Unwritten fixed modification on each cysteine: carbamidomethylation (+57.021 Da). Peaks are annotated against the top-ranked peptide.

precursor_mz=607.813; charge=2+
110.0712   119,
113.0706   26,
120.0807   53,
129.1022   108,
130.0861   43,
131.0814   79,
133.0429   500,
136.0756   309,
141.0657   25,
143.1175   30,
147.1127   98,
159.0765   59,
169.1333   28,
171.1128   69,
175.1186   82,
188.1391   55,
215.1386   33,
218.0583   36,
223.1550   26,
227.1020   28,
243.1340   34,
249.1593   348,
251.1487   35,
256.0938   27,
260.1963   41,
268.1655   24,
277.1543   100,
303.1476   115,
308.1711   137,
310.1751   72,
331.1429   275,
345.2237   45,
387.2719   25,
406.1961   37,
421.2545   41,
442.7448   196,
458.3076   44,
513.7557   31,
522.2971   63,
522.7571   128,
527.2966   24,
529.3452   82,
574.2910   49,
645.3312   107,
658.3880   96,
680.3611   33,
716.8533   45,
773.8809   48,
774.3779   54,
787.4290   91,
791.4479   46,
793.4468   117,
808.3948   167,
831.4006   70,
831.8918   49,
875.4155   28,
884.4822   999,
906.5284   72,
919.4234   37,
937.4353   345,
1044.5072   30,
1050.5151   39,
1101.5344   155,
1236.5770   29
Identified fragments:
* 175.1186 = y1
* 387.2719 = y3
* 458.3076 = y4
* 529.3452 = y5
* 658.3880 = y6
* 787.4290 = y7
* 884.4822 = y8
* 442.7448 = y8²⁺
* 1044.5072 = y9
* 522.7571 = y9²⁺
* 1101.5344 = y10
* 171.1128 = b2
* 331.1429 = b3
* 513.7557 = y9-H2O²⁺
* 143.1175 = a2
* 303.1476 = a3
* 133.0429 = Imm-C(cam)
Match: IGCPEEAALVR 0.99
Elemental formula: C51H87N15O17S; Calculated mass: 1213.6125 Da; Share of listed intensity explained: 46%; Backbone bonds with an ion: 9 of 10; Precursor neutral mass: 1213.611 Da
Probable co-eluting peptide: VAHIIADAIYK (2+, m/z 607.35): y1 147.1127, b3 308.1711, y2 310.1751, b4 421.2545, y6 680.3611, y7 793.4468, y8 906.5284

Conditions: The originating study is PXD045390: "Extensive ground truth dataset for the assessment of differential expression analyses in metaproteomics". Digestion of the proteins employed trypsin. The peptide ions were fragmented by HCD; the mass spectrometer was Orbitrap Exploris 480.